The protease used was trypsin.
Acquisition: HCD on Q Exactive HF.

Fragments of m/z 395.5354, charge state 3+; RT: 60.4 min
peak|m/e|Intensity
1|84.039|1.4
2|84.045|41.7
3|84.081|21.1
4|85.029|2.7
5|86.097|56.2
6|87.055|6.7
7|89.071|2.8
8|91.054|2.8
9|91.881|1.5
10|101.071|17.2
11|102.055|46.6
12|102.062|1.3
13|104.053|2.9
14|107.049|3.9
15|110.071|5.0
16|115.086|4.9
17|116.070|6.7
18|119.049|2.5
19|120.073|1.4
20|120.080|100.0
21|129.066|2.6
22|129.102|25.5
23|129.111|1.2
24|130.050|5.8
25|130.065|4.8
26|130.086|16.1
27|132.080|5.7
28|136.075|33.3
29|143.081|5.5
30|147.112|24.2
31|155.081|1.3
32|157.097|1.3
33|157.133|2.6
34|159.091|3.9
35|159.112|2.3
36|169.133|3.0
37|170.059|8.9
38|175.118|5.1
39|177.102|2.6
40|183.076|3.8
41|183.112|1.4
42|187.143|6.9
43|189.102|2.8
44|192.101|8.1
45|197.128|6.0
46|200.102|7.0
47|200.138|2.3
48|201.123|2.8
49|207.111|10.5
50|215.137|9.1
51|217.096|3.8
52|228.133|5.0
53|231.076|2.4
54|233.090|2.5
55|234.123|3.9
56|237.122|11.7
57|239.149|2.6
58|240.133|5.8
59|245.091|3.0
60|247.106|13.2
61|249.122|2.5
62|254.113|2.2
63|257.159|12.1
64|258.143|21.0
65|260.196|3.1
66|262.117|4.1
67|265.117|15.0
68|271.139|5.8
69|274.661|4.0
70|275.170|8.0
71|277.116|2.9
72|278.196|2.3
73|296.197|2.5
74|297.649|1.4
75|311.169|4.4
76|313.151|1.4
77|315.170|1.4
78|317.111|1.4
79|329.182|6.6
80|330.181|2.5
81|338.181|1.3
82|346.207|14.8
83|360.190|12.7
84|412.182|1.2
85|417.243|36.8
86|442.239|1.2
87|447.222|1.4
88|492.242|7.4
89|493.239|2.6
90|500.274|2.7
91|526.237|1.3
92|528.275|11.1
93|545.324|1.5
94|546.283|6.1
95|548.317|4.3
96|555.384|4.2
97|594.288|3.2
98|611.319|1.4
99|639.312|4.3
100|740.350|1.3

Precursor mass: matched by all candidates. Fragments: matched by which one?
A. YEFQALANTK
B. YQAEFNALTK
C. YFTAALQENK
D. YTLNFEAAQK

YTLNFEAAQK, labeled D. Matches (b and y ions) = 1 for A, 1 for B, 2 for C and 8 for D.

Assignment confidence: high
Assignments:
147.112: y_1
275.170: y_2
346.207: y_3
417.243: y_4
546.283: y_5
265.117: b_2
492.242: b_4
639.312: b_5
129.102: y_1-H2O
130.086: y_1-NH3
257.159: y_2-H2O
258.143: y_2-NH3
329.182: y_3-NH3
528.275: y_5-H2O
247.106: b_2-H2O
360.190: b_3-H2O
237.122: a_2
611.319: a_5
115.086: internal-AA-CO
143.081: internal-AA
187.143: internal-TL-CO
197.128: internal-TL-H2O
200.102: internal-AQ
200.138: internal-LN-CO
215.137: internal-TL
228.133: internal-LN
234.123: internal-NF-CO
249.122: internal-FE-CO
262.117: internal-NF
271.139: internal-AAQ
277.116: internal-FE
84.045: immonium E-H2O
84.081: immonium K-NH3
86.097: immonium L/I
87.055: immonium N
101.071: immonium Q
102.055: immonium E
120.080: immonium F
136.075: immonium Y